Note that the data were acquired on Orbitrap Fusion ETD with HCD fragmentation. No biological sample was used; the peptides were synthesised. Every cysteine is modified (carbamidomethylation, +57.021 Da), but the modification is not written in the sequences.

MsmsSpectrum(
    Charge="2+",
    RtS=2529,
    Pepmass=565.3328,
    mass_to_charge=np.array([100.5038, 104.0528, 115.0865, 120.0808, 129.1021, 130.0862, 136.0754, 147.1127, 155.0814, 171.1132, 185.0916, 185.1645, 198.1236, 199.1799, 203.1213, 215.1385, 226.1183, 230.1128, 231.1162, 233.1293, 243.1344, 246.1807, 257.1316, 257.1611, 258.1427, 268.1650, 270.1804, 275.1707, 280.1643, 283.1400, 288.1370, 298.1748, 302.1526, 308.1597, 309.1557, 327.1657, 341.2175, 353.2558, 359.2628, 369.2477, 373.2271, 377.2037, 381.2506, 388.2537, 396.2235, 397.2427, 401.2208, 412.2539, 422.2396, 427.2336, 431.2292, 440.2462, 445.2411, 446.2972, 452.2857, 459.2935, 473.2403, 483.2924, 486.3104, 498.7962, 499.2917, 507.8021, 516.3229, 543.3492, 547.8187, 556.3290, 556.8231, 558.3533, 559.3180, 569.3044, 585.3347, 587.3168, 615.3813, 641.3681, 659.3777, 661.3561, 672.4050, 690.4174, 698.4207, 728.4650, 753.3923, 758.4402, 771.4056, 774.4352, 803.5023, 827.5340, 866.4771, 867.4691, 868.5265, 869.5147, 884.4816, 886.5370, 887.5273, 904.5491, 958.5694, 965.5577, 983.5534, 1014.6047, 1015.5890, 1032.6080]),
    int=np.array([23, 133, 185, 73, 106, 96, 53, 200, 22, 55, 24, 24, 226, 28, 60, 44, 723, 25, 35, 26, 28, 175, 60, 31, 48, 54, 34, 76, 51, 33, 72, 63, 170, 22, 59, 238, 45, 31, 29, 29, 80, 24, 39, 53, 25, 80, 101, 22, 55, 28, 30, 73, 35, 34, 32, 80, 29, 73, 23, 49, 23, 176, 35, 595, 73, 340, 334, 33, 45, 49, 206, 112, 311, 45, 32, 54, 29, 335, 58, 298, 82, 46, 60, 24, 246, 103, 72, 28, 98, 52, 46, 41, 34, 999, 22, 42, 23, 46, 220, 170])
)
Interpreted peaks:
- y8, 904.5491
- b2, 226.1183
- y5, 543.3492
- parent-18(2+), 556.3290
- y6, 690.4174
- parent-17(2+), 556.8231
- y7, 803.5023
- b3, 327.1657
- a2, 198.1236
- y9-17, 1015.5890
- y1, 147.1127
- y9-18(2+), 507.8021
- y2, 246.1807
- y9, 1032.6080
- b5, 587.3168
- y1-18, 129.1021
- y1-17, 130.0862
- b7-18, 753.3923
- internal PSIV, 397.2427
- b4, 440.2462
- Imm-F, 120.0808
- b8-18, 866.4771
- internal PSI, 298.1748
- b7, 771.4056
- b3-18, 309.1557
- b4-18, 422.2396
- internal PSI-18, 280.1643
- b5-18, 569.3044
- b8, 884.4816
- y9-18, 1014.6047
- a5, 559.3180
- internal TL, 215.1385
- y8-18, 886.5370
- internal LFPS, 445.2411
- y4, 446.2972
- y8-17, 887.5273
- y6-18, 672.4050
- y3, 359.2628
- b8-18 iso1, 867.4691
- internal QT, 230.1128
- internal PS, 185.0916
- b9, 983.5534
- a4, 412.2539
Proposed peptide: PQTLFPSIVK
Certainty: confident
Elemental formula: C54H88N12O14 | Monoisotopic mass: 1128.6543 Da | Matched intensity: 64% | Cleavages seen: 9 of 9